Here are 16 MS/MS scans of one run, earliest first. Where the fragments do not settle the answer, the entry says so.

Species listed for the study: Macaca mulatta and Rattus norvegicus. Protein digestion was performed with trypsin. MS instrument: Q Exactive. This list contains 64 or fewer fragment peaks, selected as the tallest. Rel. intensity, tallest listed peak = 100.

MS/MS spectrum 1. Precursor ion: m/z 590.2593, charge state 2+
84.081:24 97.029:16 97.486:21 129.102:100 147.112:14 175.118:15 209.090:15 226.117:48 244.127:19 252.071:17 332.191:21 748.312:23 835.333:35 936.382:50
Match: DKTSGEN[+0.9840]DGQK [0.90]
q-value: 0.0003 | Observed mass: 1178.504 Da
Peak identities: 147.11 -> y1; 332.19 -> y3; 748.31 -> y7; 835.33 -> y8; 936.38 -> y9; 244.13 -> b2; 129.10 -> y1-H2O; 226.12 -> b2-H2O; 84.08 -> imm. K-NH3

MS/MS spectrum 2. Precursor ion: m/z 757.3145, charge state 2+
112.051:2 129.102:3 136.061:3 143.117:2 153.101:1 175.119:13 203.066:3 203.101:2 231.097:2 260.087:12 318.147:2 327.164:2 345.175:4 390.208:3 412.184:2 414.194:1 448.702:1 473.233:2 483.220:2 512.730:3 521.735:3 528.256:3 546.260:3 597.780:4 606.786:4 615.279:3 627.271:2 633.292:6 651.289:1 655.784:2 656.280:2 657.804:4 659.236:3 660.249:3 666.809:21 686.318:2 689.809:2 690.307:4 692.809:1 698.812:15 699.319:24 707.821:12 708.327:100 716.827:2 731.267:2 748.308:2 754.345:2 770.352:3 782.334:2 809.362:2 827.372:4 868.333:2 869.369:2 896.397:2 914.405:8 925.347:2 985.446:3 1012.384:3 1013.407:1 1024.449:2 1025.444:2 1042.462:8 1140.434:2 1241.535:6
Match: SDGLGASGHSSS[+79.9663]TNR at M+1 [0.55] / SDGLGASGHSS[+79.9663]STNR at M+1 [0.40]
The doubt is over which residue is modified.
Observed mass: 1512.614 Da (M+1 peak)
Peak identities, assuming the first: 175.12 -> y1; 390.21 -> y3; 731.27 -> y6; 868.33 -> y7; 925.35 -> y8; 1012.38 -> y9; 1140.43 -> y11; 627.27 -> y12++; 655.78 -> y13++; 203.07 -> b2; 260.09 -> b3; 782.33 -> b9; 869.37 -> b10; 546.26 -> y5-H3PO4; 633.29 -> y6-H3PO4; 770.35 -> y7-H3PO4; 827.37 -> y8-H3PO4; 414.19 -> y8-H3PO4++; 914.41 -> y9-H3PO4; 985.45 -> y10-H3PO4; 1042.46 -> y11-H3PO4; 521.74 -> y11-H3PO4++; 606.79 -> y13-H3PO4++; 412.18 -> b5-H2O; 483.22 -> b6-H2O; 1025.44 -> b12-H3PO4; 754.35 -> a9; 707.82 -> parent-H3PO4++; 656.28 -> y13++ M+1; 708.33 -> parent-H3PO4++ M+1

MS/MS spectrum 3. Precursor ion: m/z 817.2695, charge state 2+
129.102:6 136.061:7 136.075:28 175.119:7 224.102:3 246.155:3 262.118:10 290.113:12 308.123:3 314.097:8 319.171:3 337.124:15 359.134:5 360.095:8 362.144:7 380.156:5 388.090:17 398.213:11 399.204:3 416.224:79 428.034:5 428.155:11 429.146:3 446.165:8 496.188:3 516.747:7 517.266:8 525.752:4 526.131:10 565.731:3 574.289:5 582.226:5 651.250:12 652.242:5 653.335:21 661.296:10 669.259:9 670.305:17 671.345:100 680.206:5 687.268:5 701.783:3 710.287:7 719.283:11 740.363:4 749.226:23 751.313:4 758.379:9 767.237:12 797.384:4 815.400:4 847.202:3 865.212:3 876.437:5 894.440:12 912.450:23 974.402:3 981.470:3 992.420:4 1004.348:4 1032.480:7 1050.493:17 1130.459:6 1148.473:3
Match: S[+79.9663]GYS[+79.9663]S[+79.9663]PGSPGTPGSR [0.55] / SGY[+79.9663]S[+79.9663]S[+79.9663]PGSPGTPGSR [0.35]
The doubt is over which residue is modified.
Observed mass: 1632.524 Da
Peak identities, assuming the first: 175.12 -> y1; 319.17 -> y3; 416.22 -> y4; 517.27 -> y5; 574.29 -> y6; 671.35 -> y7; 758.38 -> y8; 815.40 -> y9; 912.45 -> y10; 388.09 -> b3; 398.21 -> y4-H2O; 653.34 -> y7-H2O; 740.36 -> y8-H2O; 797.38 -> y9-H2O; 894.44 -> y10-H2O; 981.47 -> y11-H3PO4; 1148.47 -> y12-H3PO4; 290.11 -> b3-H3PO4; 865.21 -> b8-H3PO4; 360.10 -> a3; 136.08 -> imm. Y

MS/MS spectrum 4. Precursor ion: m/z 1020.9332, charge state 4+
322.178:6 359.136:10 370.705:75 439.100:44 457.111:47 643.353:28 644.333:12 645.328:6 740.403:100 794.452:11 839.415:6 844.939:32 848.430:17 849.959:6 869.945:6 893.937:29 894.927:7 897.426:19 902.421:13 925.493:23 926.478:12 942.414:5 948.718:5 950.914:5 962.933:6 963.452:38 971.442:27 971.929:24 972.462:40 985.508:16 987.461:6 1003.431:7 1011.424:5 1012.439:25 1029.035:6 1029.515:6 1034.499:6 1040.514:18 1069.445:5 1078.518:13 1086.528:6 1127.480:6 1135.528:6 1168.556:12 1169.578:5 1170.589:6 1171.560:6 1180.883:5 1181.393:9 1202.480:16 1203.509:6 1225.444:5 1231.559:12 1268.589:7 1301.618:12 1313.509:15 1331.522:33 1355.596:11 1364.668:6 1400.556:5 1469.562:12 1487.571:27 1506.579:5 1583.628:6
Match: EEVDEDRDVDESS[+79.9663]PQDSPPSRVS[+79.9663]PVQDGQPPQTAAR at M+1 [0.65] / EEVDEDRDVDES[+79.9663]SPQDSPPSRVS[+79.9663]PVQDGQPPQTAAR at M+1 [0.10] / EEVDEDRDVDESS[+79.9663]PQDSPPS[+79.9663]RVSPVQDGQPPQTAAR at M+1 [0.10]
The doubt is over which residue is modified.
Observed mass: 4079.704 Da (M+1 peak)
Peak identities, assuming the first: 643.35 -> y6; 322.18 -> y6++; 740.40 -> y7; 370.71 -> y7++; 925.49 -> y9; 1040.51 -> y10; 1168.56 -> y11; 1364.67 -> y13; 893.94 -> y16++; 1034.50 -> y19++; 1135.53 -> y21++; 1202.48 -> b10; 1331.52 -> b11; 844.94 -> y16-H3PO4++; 985.51 -> y19-H3PO4++; 1029.04 -> y20-H3PO4++; 1086.53 -> y21-H3PO4++; 1069.45 -> b9-H2O; 1313.51 -> b11-H2O; 1400.56 -> b12-H2O; 1487.57 -> b13-H3PO4

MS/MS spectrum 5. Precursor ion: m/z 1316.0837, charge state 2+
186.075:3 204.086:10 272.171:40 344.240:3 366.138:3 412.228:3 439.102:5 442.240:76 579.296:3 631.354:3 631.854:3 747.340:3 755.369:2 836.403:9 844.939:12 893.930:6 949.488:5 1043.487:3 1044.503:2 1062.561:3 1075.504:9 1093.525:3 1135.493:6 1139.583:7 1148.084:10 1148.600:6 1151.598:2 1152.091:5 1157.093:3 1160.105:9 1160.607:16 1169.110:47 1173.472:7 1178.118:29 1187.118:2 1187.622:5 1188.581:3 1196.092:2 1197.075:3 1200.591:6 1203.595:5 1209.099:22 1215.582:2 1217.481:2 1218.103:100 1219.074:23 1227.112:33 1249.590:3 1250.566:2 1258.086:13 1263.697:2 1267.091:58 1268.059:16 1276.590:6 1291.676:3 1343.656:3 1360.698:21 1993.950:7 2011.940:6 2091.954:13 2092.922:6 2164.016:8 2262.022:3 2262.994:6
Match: ARVDHGAEIITQS[+79.9663]PGRS[+79.9663]SVAS[+79.9663]PR [0.45] / ARVDHGAEIITQS[+79.9663]PGRSS[+79.9663]VAS[+79.9663]PR [0.40]
The doubt is over which residue is modified.
Observed mass: 2630.153 Da
Peak identities, assuming the first: 272.17 -> y2; 1173.47 -> y10; 442.24 -> b4; 579.30 -> b5; 836.40 -> b8; 949.49 -> b9; 1062.56 -> b10; 1291.68 -> b12; 412.23 -> y4-H3PO4; 1075.50 -> y10-H3PO4; 2091.95 -> y19-H3PO4; 1360.70 -> b13-H3PO4; 2262.02 -> b21-H3PO4; 1267.09 -> parent-H3PO4++

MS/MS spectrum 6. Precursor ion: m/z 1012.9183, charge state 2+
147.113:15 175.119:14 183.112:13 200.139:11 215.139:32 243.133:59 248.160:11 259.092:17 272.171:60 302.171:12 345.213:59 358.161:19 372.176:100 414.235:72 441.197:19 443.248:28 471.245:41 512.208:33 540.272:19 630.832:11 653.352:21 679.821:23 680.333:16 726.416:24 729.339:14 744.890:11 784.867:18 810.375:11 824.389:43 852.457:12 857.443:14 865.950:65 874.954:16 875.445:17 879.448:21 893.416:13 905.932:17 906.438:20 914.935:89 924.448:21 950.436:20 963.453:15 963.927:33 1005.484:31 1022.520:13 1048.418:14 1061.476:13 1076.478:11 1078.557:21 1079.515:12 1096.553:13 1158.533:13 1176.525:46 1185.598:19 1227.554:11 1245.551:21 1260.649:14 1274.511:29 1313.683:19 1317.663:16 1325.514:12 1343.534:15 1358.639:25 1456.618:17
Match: IEEVLS[+79.9663]PEGS[+79.9663]PSKS[+79.9663]PTK [0.99]
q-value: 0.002 | Observed mass: 2023.822 Da
Peak identities: 147.11 -> y1; 248.16 -> y2; 345.21 -> y3; 512.21 -> y4; 824.39 -> y7; 1048.42 -> y9; 1274.51 -> y11; 243.13 -> b2; 372.18 -> b3; 471.25 -> b4; 414.24 -> y4-H3PO4; 726.42 -> y7-H3PO4; 893.42 -> y8-H3PO4; 950.44 -> y9-H3PO4; 1176.53 -> y11-H3PO4; 1343.53 -> y12-H3PO4; 1456.62 -> y13-H3PO4; 653.35 -> b6-H3PO4; 879.45 -> b8-H3PO4; 215.14 -> a2; 443.25 -> a4; 963.93 -> parent-H3PO4++; 259.09 -> int. EE; 358.16 -> int. EEV

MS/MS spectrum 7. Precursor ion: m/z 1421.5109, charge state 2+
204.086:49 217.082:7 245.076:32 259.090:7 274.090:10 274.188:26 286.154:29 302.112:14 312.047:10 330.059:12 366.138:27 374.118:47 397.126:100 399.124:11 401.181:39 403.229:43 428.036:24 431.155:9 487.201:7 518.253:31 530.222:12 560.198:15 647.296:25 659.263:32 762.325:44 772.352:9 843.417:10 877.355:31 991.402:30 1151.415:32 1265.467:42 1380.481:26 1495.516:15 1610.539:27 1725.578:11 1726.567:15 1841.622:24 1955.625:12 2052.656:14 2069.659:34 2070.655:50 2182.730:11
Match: VWDEEINDDDDDDNC[+57.0215]NDDEDEVR at M+1 [0.90] / VWDEEIN[+0.9840]DDDDDDNC[+57.0215]NDDEDEVR [0.05]
Either deamidation, or the instrument picked a heavier isotope.
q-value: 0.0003 | Observed mass: 2841.007 Da (M+1 peak)
Peak identities, assuming the first: 274.19 -> y2; 403.23 -> y3; 518.25 -> y4; 647.30 -> y5; 762.33 -> y6; 877.36 -> y7; 991.40 -> y8; 1151.42 -> y9; 1265.47 -> y10; 1380.48 -> y11; 1495.52 -> y12; 1610.54 -> y13; 1725.58 -> y14; 1955.63 -> y16; 2069.66 -> y17; 2182.73 -> y18; 286.15 -> b2; 401.18 -> b3; 530.22 -> b4; 659.26 -> b5; 772.35 -> b6; 2052.66 -> y17-NH3; 217.08 -> int. DE-CO; 245.08 -> int. DE; 259.09 -> int. EE; 302.11 -> int. WD; 374.12 -> int. DEE; 431.16 -> int. WDE; 487.20 -> int. DEEI; 560.20 -> int. WDEE; 1726.57 -> y14 M+1; 2070.66 -> y17 M+1

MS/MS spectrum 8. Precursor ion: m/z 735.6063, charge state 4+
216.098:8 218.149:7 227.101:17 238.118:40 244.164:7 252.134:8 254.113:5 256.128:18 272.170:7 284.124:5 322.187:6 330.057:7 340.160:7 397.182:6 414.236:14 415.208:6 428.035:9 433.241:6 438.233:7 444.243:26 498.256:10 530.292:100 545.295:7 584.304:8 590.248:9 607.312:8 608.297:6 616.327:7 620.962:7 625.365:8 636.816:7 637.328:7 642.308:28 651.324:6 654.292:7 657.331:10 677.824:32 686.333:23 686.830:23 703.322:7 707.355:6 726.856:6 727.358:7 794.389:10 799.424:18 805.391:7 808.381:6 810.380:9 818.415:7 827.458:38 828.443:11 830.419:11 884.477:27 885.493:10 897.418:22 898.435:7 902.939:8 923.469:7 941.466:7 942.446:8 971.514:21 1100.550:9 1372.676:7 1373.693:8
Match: TTHPAGALS[+79.9663]PGGGQSAPASLESGPSLPGTQK at M+1 [0.85]
Protein match: Coiled-coil domain containing 9 (CCDC9, A0A5F7ZUE4) | Residues: 511-541 | Observed mass: 2938.396 Da (M+1 peak)
Peak identities: 433.24 -> y4; 530.29 -> y5; 322.19 -> y6++; 827.46 -> y8; 414.24 -> y8++; 884.48 -> y9; 971.51 -> y10; 1100.55 -> y11; 340.16 -> b3; 625.37 -> y6-H2O; 818.42 -> b9-H3PO4; 651.32 -> b15-H3PO4++; 1372.68 -> b16-H3PO4; 686.83 -> b16-H3PO4++; 238.12 -> int. SAP-H2O; 256.13 -> int. SAP; 397.18 -> int. PGGGQ; 498.26 -> int. PASLE

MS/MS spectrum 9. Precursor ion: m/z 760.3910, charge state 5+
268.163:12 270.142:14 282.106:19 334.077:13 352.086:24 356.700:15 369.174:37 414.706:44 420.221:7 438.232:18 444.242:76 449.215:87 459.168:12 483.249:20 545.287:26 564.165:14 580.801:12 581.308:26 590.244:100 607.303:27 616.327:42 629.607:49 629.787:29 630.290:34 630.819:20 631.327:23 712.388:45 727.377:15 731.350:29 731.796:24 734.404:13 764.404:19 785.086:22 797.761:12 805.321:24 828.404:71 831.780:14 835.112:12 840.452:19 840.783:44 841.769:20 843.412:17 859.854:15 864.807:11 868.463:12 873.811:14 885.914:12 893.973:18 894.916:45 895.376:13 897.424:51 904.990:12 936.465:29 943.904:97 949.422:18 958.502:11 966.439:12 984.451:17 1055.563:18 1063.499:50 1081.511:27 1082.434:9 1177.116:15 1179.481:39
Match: KTPAKADPALLNNHSNLKPAPTAPAVPSS[+79.9663]PDATPEAK at M+1 [0.25] / KTPAKADPALLN[+0.9840]NHSNLKPAPTAPAVPSS[+79.9663]PDATPEAK [0.25] / KTPAKADPALLNN[+0.9840]HSNLKPAPTAPAVPSS[+79.9663]PDATPEAK [0.20] / KTPAKADPALLNNHSN[+0.9840]LKPAPTAPAVPSS[+79.9663]PDATPEAK [0.15]
Either deamidation, or the instrument picked a heavier isotope.
Protein match: BM88 antigen (EGK_05829, A0A8J8Y4J7) | Residues: 62-98 | Observed mass: 3796.919 Da (M+1 peak)
Peak identities, assuming the first: 444.24 -> y4; 545.29 -> y5; 616.33 -> y6; 731.35 -> y7; 828.40 -> y8; 414.71 -> y8++; 1082.43 -> y10; 1179.48 -> y11; 590.24 -> y11++; 712.39 -> b7; 356.70 -> b7++; 840.45 -> b25+++; 897.42 -> y9-H3PO4; 449.22 -> y9-H3PO4++; 984.45 -> y10-H3PO4; 1081.51 -> y11-H3PO4; 268.16 -> int. PAV; 270.14 -> int. TPA; 334.08 -> int. PSS[+79.9663]-H2O; 352.09 -> int. PSS[+79.9663]; 438.23 -> int. PAPTA; 483.25 -> int. PAKAD; 564.17 -> int. PSS[+79.9663]PD; 840.78 -> b25+++ M+1

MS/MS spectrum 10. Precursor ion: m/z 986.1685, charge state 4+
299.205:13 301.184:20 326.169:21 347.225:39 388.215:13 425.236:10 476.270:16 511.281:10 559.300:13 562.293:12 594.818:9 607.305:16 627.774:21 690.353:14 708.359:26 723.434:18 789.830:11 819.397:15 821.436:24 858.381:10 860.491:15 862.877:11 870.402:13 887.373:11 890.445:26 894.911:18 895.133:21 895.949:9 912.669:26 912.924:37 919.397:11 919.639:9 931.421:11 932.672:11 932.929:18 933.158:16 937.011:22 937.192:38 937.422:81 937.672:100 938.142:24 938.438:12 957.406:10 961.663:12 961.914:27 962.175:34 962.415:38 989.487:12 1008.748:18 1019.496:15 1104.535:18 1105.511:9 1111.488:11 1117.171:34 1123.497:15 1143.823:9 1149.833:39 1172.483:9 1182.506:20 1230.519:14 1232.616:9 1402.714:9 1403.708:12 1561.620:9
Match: VAKPDLVHQEAVDKEES[+79.9663]YES[+79.9663]SGEHES[+79.9663]LTMESLK [0.25] / VAKPDLVHQEAVDKEESYES[+79.9663]S[+79.9663]GEHES[+79.9663]LTMESLK [0.20] / VAKPDLVHQEAVDKEES[+79.9663]YESS[+79.9663]GEHES[+79.9663]LTMESLK [0.15] / VAKPDLVHQEAVDKEES[+79.9663]Y[+79.9663]ESSGEHES[+79.9663]LTMESLK [0.10]
The doubt is over which residue is modified.
Observed mass: 3940.645 Da
Peak identities, assuming the first: 347.23 -> y3; 476.27 -> y4; 607.31 -> y5; 708.36 -> y6; 821.44 -> y7; 627.77 -> y10++; 299.21 -> b3; 511.28 -> b5; 723.43 -> b7; 860.49 -> b8; 559.30 -> b10++; 594.82 -> b11++; 1402.71 -> b13; 690.35 -> y6-H2O; 890.45 -> y8-H3PO4; 1019.50 -> y9-H3PO4; 961.66 -> parent-H3PO4++++; 326.17 -> int. PDL; 425.24 -> int. PDLV; 562.29 -> int. PDLVH; 961.91 -> parent-H3PO4++++ M+1; 1403.71 -> b13 M+1

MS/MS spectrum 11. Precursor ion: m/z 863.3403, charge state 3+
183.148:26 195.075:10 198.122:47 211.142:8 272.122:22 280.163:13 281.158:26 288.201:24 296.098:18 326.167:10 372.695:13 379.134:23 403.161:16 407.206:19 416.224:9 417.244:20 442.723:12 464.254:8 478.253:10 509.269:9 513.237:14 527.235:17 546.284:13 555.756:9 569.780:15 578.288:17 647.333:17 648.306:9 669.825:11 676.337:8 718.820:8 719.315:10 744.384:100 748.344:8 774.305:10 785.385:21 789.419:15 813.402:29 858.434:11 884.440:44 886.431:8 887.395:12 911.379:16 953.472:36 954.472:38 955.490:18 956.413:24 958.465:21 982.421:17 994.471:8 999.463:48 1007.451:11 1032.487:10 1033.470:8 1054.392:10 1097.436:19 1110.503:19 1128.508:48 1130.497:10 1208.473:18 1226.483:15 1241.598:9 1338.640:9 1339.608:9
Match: S[+79.9663]KT[+79.9663]PPSNLS[+79.9663]PIEDAS[+79.9663]PTEELR [0.95] / S[+79.9663]KTPPS[+79.9663]NLS[+79.9663]PIEDAS[+79.9663]PTEELR [0.05]
The doubt is over which residue is modified.
Observed mass: 2586.999 Da
Peak identities, assuming the first: 288.20 -> y2; 417.24 -> y3; 546.28 -> y4; 647.33 -> y5; 744.38 -> y6; 372.70 -> y6++; 911.38 -> y7; 982.42 -> y8; 1097.44 -> y9; 1226.48 -> y10; 718.82 -> y12++; 296.10 -> b2; 813.40 -> y7-H3PO4; 407.21 -> y7-H3PO4++; 884.44 -> y8-H3PO4; 442.72 -> y8-H3PO4++; 999.46 -> y9-H3PO4; 1128.51 -> y10-H3PO4; 1208.47 -> y10-H2O; 1241.60 -> y11-H3PO4; 1338.64 -> y12-H3PO4; 669.83 -> y12-H3PO4++; 1007.45 -> y18-H3PO4++; 198.12 -> b2-H3PO4; 379.13 -> b3-H3PO4; 774.31 -> b7-H3PO4; 887.40 -> b8-H3PO4; 1054.39 -> b9-H3PO4; 183.15 -> int. PI-CO; 211.14 -> int. PI; 509.27 -> int. PPSNL; 719.32 -> y12++ M+1

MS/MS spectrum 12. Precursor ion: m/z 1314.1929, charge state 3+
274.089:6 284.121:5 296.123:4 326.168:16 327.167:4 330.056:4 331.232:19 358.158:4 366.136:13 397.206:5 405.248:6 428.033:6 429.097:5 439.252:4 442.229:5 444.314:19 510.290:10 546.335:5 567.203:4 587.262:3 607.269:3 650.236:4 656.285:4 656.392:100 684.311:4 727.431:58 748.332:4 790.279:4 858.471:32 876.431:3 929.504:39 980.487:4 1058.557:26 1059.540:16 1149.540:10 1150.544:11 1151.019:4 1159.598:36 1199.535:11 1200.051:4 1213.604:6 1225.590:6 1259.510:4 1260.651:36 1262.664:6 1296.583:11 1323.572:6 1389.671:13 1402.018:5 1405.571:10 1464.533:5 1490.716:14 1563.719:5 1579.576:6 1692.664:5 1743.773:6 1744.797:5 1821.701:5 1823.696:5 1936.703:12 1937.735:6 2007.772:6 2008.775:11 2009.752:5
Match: IDEPSTPYHSM[+15.9949]MGDDEDAC[+57.0215]S[+79.9663]DTETTEAMAPDILAK at M+1 [0.40] / IDEPSTPYHSMM[+15.9949]GDDEDAC[+57.0215]S[+79.9663]DTETTEAMAPDILAK at M+1 [0.40] / IDEP[+15.9949]STPYHSMMGDDEDAC[+57.0215]S[+79.9663]DTETTEAMAPDILAK at M+1 [0.05] / IDEPSTP[+15.9949]YHSMMGDDEDAC[+57.0215]S[+79.9663]DTETTEAMAPDILAK at M+1 [0.05]
The doubt is over which residue is modified.
Protein match: Protein phosphatase 1 regulatory inhibitor subunit 2 (PPP1R2, F6T1H7) | Residues: 68-102 | Observed mass: 3939.557 Da (M+1 peak)
Peak identities, assuming the first: 331.23 -> y3; 444.31 -> y4; 656.39 -> y6; 727.43 -> y7; 858.47 -> y8; 929.50 -> y9; 1058.56 -> y10; 1159.60 -> y11; 1260.65 -> y12; 1389.67 -> y13; 1490.72 -> y14; 358.16 -> b3; 1405.57 -> b12; 1692.66 -> b15; 1821.70 -> b16; 1936.70 -> b17; 2007.77 -> b18; 284.12 -> int. APD; 326.17 -> int. PDI; 397.21 -> int. APDI; 439.25 -> int. PDIL; 510.29 -> int. PDILA; 2008.78 -> b18 M+1

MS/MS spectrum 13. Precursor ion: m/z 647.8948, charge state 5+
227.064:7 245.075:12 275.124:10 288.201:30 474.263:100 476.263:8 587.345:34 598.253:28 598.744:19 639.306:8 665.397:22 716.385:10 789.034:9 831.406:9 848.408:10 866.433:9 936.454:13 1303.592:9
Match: IAESHLQSIS[+79.9663]NLNENQASEEEDELGELR at M+1 [0.20] / IAESHLQSISNLNENQAS[+79.9663]EEEDELGELR at M+1 [0.20] / IAES[+79.9663]HLQSISNLNENQASEEEDELGELR at M+1 [0.05]
The doubt is over which residue is modified.
Observed mass: 3234.438 Da (M+1 peak)
Peak identities, assuming the first: 288.20 -> y2; 474.26 -> y4; 587.35 -> y5; 716.39 -> y6; 831.41 -> y7; 866.43 -> b8; 848.41 -> b8-H2O; 227.06 -> int. ED-H2O; 245.08 -> int. ED

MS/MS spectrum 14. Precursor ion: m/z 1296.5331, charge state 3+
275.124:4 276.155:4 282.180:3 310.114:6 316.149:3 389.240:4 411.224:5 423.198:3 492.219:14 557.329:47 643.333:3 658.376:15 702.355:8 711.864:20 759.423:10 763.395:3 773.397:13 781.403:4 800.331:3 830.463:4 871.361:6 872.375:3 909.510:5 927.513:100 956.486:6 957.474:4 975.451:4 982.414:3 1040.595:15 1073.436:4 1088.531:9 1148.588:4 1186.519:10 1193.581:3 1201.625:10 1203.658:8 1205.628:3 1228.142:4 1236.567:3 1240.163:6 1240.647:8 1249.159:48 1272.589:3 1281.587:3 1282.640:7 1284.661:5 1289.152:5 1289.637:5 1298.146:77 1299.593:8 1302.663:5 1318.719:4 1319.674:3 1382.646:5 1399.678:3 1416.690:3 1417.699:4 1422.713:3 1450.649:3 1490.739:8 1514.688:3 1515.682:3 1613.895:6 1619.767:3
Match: GHDLS[+79.9663]PLASDILTNTS[+79.9663]GS[+79.9663]M[+15.9949]DEGDDYLPATTPALEK [0.50] / GHDLS[+79.9663]PLASDILTNT[+79.9663]SGS[+79.9663]M[+15.9949]DEGDDYLPATTPALEK [0.25] / GHDLS[+79.9663]PLASDILTNT[+79.9663]S[+79.9663]GSM[+15.9949]DEGDDYLPATTPALEK [0.20]
The doubt is over which residue is modified.
Observed mass: 3886.577 Da
Peak identities, assuming the first: 276.16 -> y2; 389.24 -> y3; 557.33 -> y5; 658.38 -> y6; 759.42 -> y7; 830.46 -> y8; 927.51 -> y9; 1040.60 -> y10; 1203.66 -> y11; 1490.74 -> y14; 1619.77 -> y15; 310.11 -> b3; 423.20 -> b4; 800.33 -> b7; 871.36 -> b8; 1073.44 -> b10; 1186.52 -> b11; 1299.59 -> b12; 1514.69 -> b14; 909.51 -> y9-H2O; 492.22 -> b5-H3PO4; 702.36 -> b7-H3PO4; 773.40 -> b8-H3PO4; 975.45 -> b10-H3PO4; 1088.53 -> b11-H3PO4; 1201.63 -> b12-H3PO4; 1281.59 -> b12-H2O; 1302.66 -> b13-H3PO4; 1382.65 -> b13-H2O; 282.18 -> int. PLA; 316.15 -> int. SDI; 411.22 -> int. PALE; 1515.68 -> b14 M+1

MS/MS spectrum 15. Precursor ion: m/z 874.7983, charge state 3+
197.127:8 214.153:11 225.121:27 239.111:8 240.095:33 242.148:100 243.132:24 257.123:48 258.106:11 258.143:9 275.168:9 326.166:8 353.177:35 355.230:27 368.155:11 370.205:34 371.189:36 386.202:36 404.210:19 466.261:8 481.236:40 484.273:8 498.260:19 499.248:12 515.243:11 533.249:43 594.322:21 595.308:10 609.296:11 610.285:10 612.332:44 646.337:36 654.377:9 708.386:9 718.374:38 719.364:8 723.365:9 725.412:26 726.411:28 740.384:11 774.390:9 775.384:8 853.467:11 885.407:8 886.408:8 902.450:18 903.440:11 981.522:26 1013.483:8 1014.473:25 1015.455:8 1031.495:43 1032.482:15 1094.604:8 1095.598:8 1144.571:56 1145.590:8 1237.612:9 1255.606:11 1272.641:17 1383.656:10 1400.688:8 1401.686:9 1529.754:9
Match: LQLEQIQQLQQQLQ[+0.9840]QQLEEQK [0.45] / LQLEQIQQLQQQLQQ[+0.9840]QLEEQK [0.30] / LQLEQIQQLQQQLQQQ[+0.9840]LEEQK [0.20]
The doubt is over which residue is modified.
Observed mass: 2621.373 Da
Peak identities, assuming the first: 275.17 -> y2; 404.21 -> y3; 533.25 -> y4; 646.34 -> y5; 774.39 -> y6; 902.45 -> y7; 1031.50 -> y8; 1144.57 -> y9; 1272.64 -> y10; 1400.69 -> y11; 242.15 -> b2; 355.23 -> b3; 484.27 -> b4; 612.33 -> b5; 725.41 -> b6; 853.47 -> b7; 981.52 -> b8; 1094.60 -> b9; 258.14 -> y2-NH3; 386.20 -> y3-H2O; 515.24 -> y4-H2O; 1013.48 -> y8-H2O; 1014.47 -> y8-NH3; 1255.61 -> y10-NH3; 1383.66 -> y11-NH3; 225.12 -> b2-NH3; 466.26 -> b4-H2O; 594.32 -> b5-H2O; 595.31 -> b5-NH3; 708.39 -> b6-NH3; 214.15 -> a2; 240.10 -> int. EQ-H2O; 243.13 -> int. LE; 257.12 -> int. QQ; 258.11 -> int. EQ; 353.18 -> int. QLE-H2O; 370.21 -> int. QIQ; 371.19 -> int. QLE; 498.26 -> int. QIQQ; 499.25 -> int. QLEQ; 1095.60 -> b9 M+1; 1401.69 -> y11 M+1

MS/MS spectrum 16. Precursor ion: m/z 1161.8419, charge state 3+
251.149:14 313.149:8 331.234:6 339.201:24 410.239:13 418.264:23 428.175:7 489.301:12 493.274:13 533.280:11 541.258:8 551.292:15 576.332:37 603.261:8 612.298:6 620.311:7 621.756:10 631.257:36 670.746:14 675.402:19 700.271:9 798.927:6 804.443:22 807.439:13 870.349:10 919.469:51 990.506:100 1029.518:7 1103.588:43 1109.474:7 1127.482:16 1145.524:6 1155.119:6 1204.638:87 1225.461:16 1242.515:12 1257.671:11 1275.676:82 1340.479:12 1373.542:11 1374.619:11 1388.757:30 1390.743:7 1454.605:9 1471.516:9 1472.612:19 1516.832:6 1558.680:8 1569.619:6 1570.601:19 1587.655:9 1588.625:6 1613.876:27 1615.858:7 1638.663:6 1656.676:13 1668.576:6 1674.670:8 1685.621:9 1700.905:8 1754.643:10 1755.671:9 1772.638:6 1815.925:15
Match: HLS[+79.9663]NVSS[+79.9663]TGS[+79.9663]IDMVDSPQLATLADEVSASLAK [0.30] / HLSNVS[+79.9663]S[+79.9663]TGS[+79.9663]IDMVDSPQLATLADEVSASLAK [0.15] / HLS[+79.9663]NVSST[+79.9663]GS[+79.9663]IDMVDSPQLATLADEVSASLAK [0.15] / HLS[+79.9663]NVSS[+79.9663]T[+79.9663]GSIDMVDSPQLATLADEVSASLAK [0.10]
The doubt is over which residue is modified.
Observed mass: 3482.504 Da
Peak identities, assuming the first: 331.23 -> y3; 418.26 -> y4; 489.30 -> y5; 576.33 -> y6; 675.40 -> y7; 804.44 -> y8; 919.47 -> y9; 990.51 -> y10; 1103.59 -> y11; 1204.64 -> y12; 1275.68 -> y13; 1388.76 -> y14; 1613.88 -> y16; 807.44 -> y16++; 1700.91 -> y17; 1815.93 -> y18; 251.15 -> b2; 631.26 -> b5; 1668.58 -> b14; 1257.67 -> y13-H2O; 798.93 -> y16-NH3++; 533.28 -> b5-H3PO4; 620.31 -> b6-H3PO4; 1225.46 -> b11-H3PO4; 1340.48 -> b12-H3PO4; 670.75 -> b12-H3PO4++; 1471.52 -> b13-H3PO4; 1570.60 -> b14-H3PO4; 1685.62 -> b15-H3PO4; 1772.64 -> b16-H3PO4; 603.26 -> a5; 313.15 -> int. SPQ; 339.20 -> int. PQL; 410.24 -> int. PQLA; 428.18 -> int. DSPQ